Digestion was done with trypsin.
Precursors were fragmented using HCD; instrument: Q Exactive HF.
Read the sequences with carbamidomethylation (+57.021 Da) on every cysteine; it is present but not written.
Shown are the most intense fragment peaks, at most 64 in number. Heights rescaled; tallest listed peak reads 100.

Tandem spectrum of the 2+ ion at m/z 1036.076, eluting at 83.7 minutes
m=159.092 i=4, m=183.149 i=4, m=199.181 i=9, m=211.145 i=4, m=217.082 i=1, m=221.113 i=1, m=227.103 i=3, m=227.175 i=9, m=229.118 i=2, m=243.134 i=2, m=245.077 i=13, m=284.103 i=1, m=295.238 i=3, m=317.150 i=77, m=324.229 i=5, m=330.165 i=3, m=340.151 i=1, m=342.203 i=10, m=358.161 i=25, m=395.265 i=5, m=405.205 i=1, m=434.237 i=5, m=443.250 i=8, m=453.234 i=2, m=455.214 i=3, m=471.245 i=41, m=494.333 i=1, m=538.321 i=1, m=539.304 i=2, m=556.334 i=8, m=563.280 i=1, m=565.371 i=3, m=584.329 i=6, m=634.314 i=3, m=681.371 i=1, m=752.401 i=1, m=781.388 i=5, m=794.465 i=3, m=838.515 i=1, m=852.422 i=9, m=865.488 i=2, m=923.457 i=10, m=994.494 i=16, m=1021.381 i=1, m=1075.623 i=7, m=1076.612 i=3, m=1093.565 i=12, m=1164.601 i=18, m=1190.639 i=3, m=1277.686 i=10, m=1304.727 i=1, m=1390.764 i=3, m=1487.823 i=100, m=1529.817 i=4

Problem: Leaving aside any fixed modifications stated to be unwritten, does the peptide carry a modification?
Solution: Nope.

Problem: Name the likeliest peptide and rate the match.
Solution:
  LIDEIPILAVAAAFAEGTTR	99%

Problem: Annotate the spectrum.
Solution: 183.15 = internal IP-CO; 199.18 = a2; 211.15 = internal IP; 217.08 = internal DE-CO; 227.18 = b2; 229.12 = internal ID; 243.13 = internal EI; 245.08 = internal DE; 324.23 = internal IPI; 340.15 = internal IDE-H2O; 342.20 = b3; 358.16 = internal IDE; 395.27 = internal PILA; 434.24 = y4; 443.25 = a4; 453.23 = b4-H2O; 455.21 = internal DEIP; 471.25 = b4; 494.33 = internal PILAV; 556.33 = a5; 563.28 = y5; 565.37 = internal PILAVA; 584.33 = b5; 634.31 = y6; 781.39 = y7; 794.47 = b7; 852.42 = y8; 923.46 = y9; 994.49 = y10; 1093.57 = y11; 1164.60 = y12; 1277.69 = y13; 1390.76 = y14; 1487.82 = y15